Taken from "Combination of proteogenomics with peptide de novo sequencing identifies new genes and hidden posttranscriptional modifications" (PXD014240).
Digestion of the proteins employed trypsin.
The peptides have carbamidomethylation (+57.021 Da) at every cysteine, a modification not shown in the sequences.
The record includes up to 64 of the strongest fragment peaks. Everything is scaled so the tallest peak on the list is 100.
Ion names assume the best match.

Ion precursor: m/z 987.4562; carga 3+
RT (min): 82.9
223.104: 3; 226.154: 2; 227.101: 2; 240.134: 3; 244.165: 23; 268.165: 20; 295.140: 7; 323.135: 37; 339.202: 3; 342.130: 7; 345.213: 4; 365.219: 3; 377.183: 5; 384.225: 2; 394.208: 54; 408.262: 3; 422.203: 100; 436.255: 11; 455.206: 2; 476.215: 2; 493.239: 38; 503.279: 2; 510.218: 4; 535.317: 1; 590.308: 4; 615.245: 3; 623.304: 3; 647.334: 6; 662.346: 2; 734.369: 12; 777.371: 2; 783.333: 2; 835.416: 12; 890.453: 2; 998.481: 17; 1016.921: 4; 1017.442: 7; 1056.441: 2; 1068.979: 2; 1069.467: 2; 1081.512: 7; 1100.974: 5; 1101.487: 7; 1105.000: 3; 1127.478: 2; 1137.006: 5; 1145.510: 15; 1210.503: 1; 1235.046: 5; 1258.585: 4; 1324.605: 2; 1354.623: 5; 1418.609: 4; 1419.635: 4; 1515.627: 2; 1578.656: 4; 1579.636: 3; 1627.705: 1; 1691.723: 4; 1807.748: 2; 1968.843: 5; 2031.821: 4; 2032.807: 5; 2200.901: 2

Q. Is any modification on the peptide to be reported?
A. Yes - cyclisation to pyroglutamate on the N-terminus and oxidation on M18.

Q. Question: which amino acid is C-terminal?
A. Residue: lysine (K).

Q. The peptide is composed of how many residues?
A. Residue count: 28.

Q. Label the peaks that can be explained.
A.
mz,ion
422.203,b4
394.208,a4
493.239,b5
323.135,b3
244.165,y2
268.165,internal-PVA
998.481,y10
1145.510,y11
734.369,y8
835.416,y9
436.255,internal-PVAPA
342.130,internal-PED
295.140,a3
1081.512,y11-64
647.334,y7
1100.974,y20(2+)
1354.623,y13-64
1016.921,y18(2+)
1578.656,y14
1258.585,y12
345.213,y3
1691.723,y15
1418.609,y13
590.308,y6
510.218,internal-PAPED
339.202,internal-APVA
365.219,internal-PVAP
240.134,internal-APA
615.245,internal-PEDLC
623.304,internal-PAPEDL
227.101,internal-PE
226.154,y2-18
503.279,y5
1127.478,y21-18(2+)
384.225,y4-18
1068.979,y20-64(2+)
476.215,b5-17

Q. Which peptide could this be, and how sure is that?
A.
1. (pyro)-QNPVAPVAPAPEDLCCIM(ox)YTSGSTGTPK (0.99)

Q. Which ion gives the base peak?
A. The m/z 422.203 peak is b4, meaning the first 4 residues (QNPV), charge 1+.

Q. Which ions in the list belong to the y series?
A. y2, y3, y5, y6, y7, y8, y9, y10, y11, y12, y13, y14, y15, y18 and y20.

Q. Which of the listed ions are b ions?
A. b3, b4 and b5.